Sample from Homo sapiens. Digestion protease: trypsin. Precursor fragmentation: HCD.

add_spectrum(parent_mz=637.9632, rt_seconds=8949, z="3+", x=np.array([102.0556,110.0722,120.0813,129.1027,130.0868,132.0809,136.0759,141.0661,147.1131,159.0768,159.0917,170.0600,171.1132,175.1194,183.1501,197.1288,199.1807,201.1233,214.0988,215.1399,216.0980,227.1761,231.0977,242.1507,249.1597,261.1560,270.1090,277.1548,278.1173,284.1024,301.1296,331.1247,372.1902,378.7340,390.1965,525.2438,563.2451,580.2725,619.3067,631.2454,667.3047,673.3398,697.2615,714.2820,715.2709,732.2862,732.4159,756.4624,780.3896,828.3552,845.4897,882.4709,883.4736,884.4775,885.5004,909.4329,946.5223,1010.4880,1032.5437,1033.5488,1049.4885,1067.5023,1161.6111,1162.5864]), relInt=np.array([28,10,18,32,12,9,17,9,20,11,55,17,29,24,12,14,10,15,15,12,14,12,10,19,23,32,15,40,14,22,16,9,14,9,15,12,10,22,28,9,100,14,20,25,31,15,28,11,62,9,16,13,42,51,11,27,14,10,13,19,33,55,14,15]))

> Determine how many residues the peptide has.
Peptide length = 16 residues.

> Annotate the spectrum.
| m/z | ion |
|---|---|
| 667.3047 | y5 |
| 780.3896 | y6 |
| 159.0917 | W immonium |
| 1067.5023 | y9 |
| 1049.4885 | y9-H2O |
| 261.1560 | y2 |
| 129.1027 | y1-H2O |
| 715.2709 | b6-NH3 |
| 171.1132 | internal LG |
| 102.0556 | E immonium |
| 909.4329 | y7 |
| 714.2820 | b6-H2O |
| 580.2725 | y4 |
| 284.1024 | b2-NH3 |
| 147.1131 | y1 |
| 301.1296 | b2 |
| 390.1965 | y3 |
| 201.1233 | internal IS |
| 372.1902 | y3-H2O |
| 216.0980 | internal NT |
| 197.1288 | internal TL-H2O |
| 525.2438 | y9-H2O++ |
| 215.1399 | internal TL |
| 130.0868 | y1-NH3 |
| 159.0768 | internal GT |
| 231.0977 | internal TE |
| 563.2451 | y4-NH3 |
| 1010.4880 | y8 |
| 141.0661 | internal GT-H2O |
| 828.3552 | b7-NH3 |
| 631.2454 | b5 |
| 331.1247 | internal NTD |

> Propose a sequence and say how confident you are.
WNTDNTLGTEISW[Trp->Kynurenin]ENK, 90%

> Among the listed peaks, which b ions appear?
b2 and b5.

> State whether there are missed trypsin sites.
None.

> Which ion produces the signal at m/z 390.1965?
The ion observed at m/z 390.1965 is y3. It represents the last 3 residues (ENK), charge 1+.